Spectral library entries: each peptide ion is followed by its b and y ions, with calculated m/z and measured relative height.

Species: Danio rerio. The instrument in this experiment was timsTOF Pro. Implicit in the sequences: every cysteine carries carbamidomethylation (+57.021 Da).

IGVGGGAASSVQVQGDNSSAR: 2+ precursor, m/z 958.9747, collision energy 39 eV
327.203: 40 = b4
333.188: 54 = y3
420.220: 100 = y4
512.283: 54 = b7
534.263: 53 = y5
583.320: 19 = b8
649.290: 16 = y6
670.352: 39 = b9
706.311: 72 = y7
757.384: 26 = b10
834.370: 40 = y8
856.452: 84 = b11
933.438: 72 = y9
1061.497: 18 = y10
1211.638: 39 = b14
1334.630: 16 = y13

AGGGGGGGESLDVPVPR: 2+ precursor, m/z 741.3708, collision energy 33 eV
272.172: 100 = y2
300.130: 17 = b5
357.152: 5 = b6
371.240: 24 = y3
414.173: 45 = b7
468.293: 52 = y4
471.195: 15 = b8
567.361: 16 = y5
600.237: 23 = b9
682.388: 54 = y6
687.269: 14 = b10
795.472: 11 = y7
800.353: 26 = b11
882.504: 23 = y8
915.380: 30 = b12
1011.547: 15 = y9
1014.449: 45 = b13
1068.568: 22 = y10
1125.590: 23 = y11
1182.611: 17 = y12

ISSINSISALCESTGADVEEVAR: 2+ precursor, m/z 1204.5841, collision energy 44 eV
201.123: 53 = b2
246.156: 78 = y2
345.224: 39 = y3
401.239: 29 = b4
474.267: 27 = y4
515.282: 29 = b5
602.314: 41 = b6
603.310: 44 = y5
702.378: 33 = y6
715.398: 100 = b7
802.430: 18 = b8
817.405: 18 = y7
873.468: 29 = b9
888.442: 33 = y8
945.464: 33 = y9
986.552: 32 = b10
1046.511: 10 = y10
1133.543: 61 = y11
1146.582: 10 = b11
1262.586: 9 = y12
1275.625: 36 = b12
1422.617: 26 = y13
1535.701: 10 = y14
1693.770: 9 = y16

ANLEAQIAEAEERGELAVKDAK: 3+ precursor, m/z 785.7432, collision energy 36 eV
299.171: 75 = b3
333.177: 18 = y3
428.214: 22 = b4
461.272: 71 = y4
499.251: 18 = b5
744.461: 45 = y7
772.899: 43 = y14++
808.418: 84 = y15++
864.960: 80 = y16++
930.525: 18 = y9
964.508: 100 = y18++
1029.029: 80 = y19++
1085.571: 82 = y20++

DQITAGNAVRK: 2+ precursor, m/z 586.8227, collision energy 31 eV
244.093: 14 = b2
303.214: 9 = y2
357.177: 13 = b3
402.282: 13 = y3
458.225: 14 = b4
473.319: 12 = y4
529.262: 4 = b5
587.362: 13 = y5
644.384: 22 = y6
700.326: 2 = b7
715.421: 33 = y7
771.363: 2 = b8
816.469: 100 = y8
929.553: 19 = y9
1026.533: 4 = b10

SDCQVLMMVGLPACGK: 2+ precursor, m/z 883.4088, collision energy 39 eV
363.097: 15 = b3
364.165: 27 = y3
435.202: 6 = y4
491.155: 30 = b4
532.255: 66 = y5
590.224: 65 = b5
645.339: 16 = y6
702.360: 100 = y7
703.308: 23 = b6
801.429: 48 = y8
834.348: 30 = b7
932.469: 30 = y9
965.389: 19 = b8
1063.510: 43 = y10
1064.457: 15 = b9
1121.479: 8 = b10
1176.594: 12 = y11
1234.563: 10 = b11
1275.662: 3 = y12
1403.721: 3 = y13

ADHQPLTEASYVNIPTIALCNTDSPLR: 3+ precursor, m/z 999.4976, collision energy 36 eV
385.256: 14 = y3
472.288: 71 = y4
607.278: 33 = b11++
688.362: 36 = y6
713.833: 79 = b13++
729.375: 100 = y13++
770.376: 90 = b14++
802.405: 49 = y7
818.902: 52 = b15++
892.416: 16 = b8
961.486: 19 = b18++
963.453: 48 = b9
1075.520: 14 = y9
1146.557: 19 = y10
1213.548: 16 = b11

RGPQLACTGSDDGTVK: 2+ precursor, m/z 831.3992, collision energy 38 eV
246.181: 94 = y2
311.183: 14 = b3
347.229: 15 = y3
404.250: 100 = y4
519.277: 52 = y5
552.325: 23 = b5
623.362: 97 = b6
778.358: 62 = y8
783.393: 15 = b7

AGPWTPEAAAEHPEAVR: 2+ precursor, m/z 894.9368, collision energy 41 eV
226.119: 16 = b3
274.187: 29 = y2
345.224: 9 = y3
412.198: 42 = b4
474.267: 16 = y4
513.246: 100 = b5
571.320: 69 = y5
610.298: 13 = b6
708.379: 28 = y6
739.341: 12 = b7
810.378: 18 = b8
837.421: 23 = y7
881.415: 22 = b9
908.458: 29 = y8
952.452: 8 = b10
979.496: 24 = y9
1050.533: 17 = y10
1081.495: 20 = b11
1179.575: 4 = y11
1218.554: 11 = b12
1276.628: 45 = y12
1315.607: 8 = b13
1377.676: 19 = y13

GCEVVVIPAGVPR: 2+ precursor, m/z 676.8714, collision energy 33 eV
175.119: 4 = y1
218.059: 31 = b2
272.172: 22 = y2
347.102: 100 = b3
371.240: 13 = y3
428.262: 16 = y4
446.170: 59 = b4
499.299: 5 = y5
545.239: 59 = b5
596.352: 24 = y6
644.307: 20 = b6
709.436: 21 = y7
757.391: 12 = b7
808.504: 10 = y8
854.444: 32 = b8
907.572: 17 = y9
1006.641: 18 = y10
1081.571: 7 = b11
1135.683: 4 = y11

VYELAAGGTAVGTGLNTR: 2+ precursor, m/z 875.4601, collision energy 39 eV
263.139: 33 = b2
390.210: 8 = y3
392.182: 45 = b3
503.294: 29 = y4
505.266: 40 = b4
560.315: 43 = y5
576.303: 44 = b5
647.340: 51 = b6
661.363: 40 = y6
704.361: 100 = b7
718.384: 92 = y7
761.383: 36 = b8
817.453: 41 = y8
862.430: 10 = b9
888.490: 20 = y9
933.468: 17 = b10
989.537: 10 = y10
1032.536: 30 = b11
1046.559: 31 = y11
1103.580: 17 = y12
1174.617: 23 = y13
1245.655: 15 = y14
1247.627: 22 = b14

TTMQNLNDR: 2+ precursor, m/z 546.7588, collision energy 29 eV
290.146: 14 = y2
404.189: 27 = y3
462.202: 14 = b4
517.273: 18 = y4
631.316: 100 = y5
689.329: 18 = b6
759.374: 33 = y6
890.415: 19 = y7
991.463: 4 = y8

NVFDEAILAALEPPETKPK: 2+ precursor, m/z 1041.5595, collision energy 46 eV
244.166: 18 = y2
361.187: 36 = b3
372.261: 39 = y3
473.308: 26 = y4
476.214: 7 = b4
605.257: 20 = b5
676.294: 100 = b6
789.378: 32 = b7
796.456: 75 = y7
902.462: 38 = b8
925.499: 17 = y8
973.499: 22 = b9
1038.583: 10 = y9
1044.536: 17 = b10
1109.620: 39 = y10
1180.657: 19 = y11
1293.741: 29 = y12